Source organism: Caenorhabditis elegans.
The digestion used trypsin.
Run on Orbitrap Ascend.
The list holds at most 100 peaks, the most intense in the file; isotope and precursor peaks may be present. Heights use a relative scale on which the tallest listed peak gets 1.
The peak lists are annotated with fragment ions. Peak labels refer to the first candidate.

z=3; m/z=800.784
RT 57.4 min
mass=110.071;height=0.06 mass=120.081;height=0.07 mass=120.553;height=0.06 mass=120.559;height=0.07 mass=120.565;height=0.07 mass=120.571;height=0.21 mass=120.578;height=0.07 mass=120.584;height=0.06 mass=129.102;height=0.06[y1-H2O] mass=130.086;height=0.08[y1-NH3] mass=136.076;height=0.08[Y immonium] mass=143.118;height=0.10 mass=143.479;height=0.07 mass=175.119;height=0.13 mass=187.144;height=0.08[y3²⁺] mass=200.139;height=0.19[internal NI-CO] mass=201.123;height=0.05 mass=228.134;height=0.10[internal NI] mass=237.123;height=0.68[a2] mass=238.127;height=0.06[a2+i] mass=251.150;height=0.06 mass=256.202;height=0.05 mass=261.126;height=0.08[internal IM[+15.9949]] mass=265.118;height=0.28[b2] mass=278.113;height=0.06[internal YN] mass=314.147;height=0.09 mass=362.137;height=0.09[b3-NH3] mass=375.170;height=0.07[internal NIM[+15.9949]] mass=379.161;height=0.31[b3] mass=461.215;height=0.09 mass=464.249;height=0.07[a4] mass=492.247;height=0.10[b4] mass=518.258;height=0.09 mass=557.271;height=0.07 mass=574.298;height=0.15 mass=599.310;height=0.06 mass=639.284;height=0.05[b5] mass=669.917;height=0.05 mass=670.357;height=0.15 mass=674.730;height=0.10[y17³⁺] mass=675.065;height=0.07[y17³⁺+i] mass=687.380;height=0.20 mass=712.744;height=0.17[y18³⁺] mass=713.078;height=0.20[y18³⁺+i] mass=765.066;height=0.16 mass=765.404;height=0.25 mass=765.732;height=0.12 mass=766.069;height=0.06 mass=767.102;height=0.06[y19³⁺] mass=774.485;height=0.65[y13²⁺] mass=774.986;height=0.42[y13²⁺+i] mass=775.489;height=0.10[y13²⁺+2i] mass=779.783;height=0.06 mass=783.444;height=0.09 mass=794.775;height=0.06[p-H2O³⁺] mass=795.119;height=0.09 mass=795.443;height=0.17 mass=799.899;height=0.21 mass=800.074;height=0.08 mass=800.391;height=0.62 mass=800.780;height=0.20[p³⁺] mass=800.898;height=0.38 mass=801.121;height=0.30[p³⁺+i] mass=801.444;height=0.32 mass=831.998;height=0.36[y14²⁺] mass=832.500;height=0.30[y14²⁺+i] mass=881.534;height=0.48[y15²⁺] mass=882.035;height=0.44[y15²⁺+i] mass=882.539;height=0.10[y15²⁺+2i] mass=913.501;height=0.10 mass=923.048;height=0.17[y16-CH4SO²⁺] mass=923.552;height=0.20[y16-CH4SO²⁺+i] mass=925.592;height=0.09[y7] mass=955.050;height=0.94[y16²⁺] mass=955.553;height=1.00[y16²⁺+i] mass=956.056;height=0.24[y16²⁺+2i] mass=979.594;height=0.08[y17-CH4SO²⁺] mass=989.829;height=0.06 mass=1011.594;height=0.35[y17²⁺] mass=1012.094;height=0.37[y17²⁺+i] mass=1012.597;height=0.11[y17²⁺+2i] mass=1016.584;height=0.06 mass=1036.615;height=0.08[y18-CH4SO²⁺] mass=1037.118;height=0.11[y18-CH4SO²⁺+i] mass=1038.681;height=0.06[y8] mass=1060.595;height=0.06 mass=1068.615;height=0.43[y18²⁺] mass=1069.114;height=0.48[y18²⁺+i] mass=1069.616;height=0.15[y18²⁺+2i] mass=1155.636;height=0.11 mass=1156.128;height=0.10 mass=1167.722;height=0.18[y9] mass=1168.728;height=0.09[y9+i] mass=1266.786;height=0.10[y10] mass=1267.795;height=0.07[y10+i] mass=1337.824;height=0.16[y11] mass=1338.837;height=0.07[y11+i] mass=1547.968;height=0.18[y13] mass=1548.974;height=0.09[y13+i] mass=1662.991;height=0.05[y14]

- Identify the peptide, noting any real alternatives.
  TYNIM[+15.9949]VDPIAVEIK[+57.0215]NRPILK [high, 90%]